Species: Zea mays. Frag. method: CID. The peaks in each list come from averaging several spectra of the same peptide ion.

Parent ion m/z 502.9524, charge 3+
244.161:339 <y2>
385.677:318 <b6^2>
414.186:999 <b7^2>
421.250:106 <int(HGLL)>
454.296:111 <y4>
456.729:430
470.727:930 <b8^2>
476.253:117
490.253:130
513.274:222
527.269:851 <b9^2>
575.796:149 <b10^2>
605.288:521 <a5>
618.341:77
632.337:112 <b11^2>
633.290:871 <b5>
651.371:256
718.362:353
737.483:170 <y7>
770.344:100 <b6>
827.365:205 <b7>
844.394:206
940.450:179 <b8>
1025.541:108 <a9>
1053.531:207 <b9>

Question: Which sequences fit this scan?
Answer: REAFEHGLLPIPK
How sure: secure

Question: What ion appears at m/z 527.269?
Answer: m/z 527.269 is b9^2: the first 9 residues (REAFEHGLL), charge 2+.